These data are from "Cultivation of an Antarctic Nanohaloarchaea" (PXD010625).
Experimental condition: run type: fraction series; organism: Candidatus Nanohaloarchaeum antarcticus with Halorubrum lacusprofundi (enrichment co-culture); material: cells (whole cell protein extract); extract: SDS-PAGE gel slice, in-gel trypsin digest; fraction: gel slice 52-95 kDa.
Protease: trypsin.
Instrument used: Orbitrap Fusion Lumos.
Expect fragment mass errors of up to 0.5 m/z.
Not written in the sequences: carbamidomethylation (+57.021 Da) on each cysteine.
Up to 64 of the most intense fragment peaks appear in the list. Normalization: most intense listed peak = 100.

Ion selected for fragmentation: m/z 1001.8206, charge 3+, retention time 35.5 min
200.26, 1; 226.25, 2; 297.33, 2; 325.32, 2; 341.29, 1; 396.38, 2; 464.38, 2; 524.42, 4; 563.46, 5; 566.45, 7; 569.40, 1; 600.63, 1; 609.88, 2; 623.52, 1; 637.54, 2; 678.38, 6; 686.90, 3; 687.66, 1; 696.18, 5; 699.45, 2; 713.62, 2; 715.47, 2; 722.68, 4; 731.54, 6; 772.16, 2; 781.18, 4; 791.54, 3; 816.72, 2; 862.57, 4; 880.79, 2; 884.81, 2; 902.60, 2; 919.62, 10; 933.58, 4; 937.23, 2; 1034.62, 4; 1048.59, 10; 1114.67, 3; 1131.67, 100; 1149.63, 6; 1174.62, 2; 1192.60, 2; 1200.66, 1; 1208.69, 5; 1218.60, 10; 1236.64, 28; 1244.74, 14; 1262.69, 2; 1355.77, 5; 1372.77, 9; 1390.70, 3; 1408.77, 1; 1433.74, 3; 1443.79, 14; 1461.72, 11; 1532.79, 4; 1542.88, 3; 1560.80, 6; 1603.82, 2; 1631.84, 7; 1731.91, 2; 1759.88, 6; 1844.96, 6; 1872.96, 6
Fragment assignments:
464.38: y4
563.46: y5
678.38: y6
696.18: b14^2
715.47: b7
731.54: b15^2
781.18: b16^2
791.54: y7
862.57: b8
919.62: y8
933.58: b9
937.23: b19^2
1034.62: y9
1048.59: b10
1114.67: y10-NH3
1131.67: y10
1149.63: b11
1208.69: a12
1218.60: b12-H2O
1236.64: b12
1244.74: y11
1355.77: y12-NH3
1372.77: y12
1390.70: b14
1443.79: y13
1461.72: b15
1542.88: y14
1560.80: b16
1631.84: b17
1759.88: b18
1872.96: b19
Candidate: ASEGDRVFADTSPGAVAQIPDQLDVTGMR
P(correct): 0.99
Error: -0.1 ppm | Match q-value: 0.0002 | Measured neutral mass: 3002.440 Da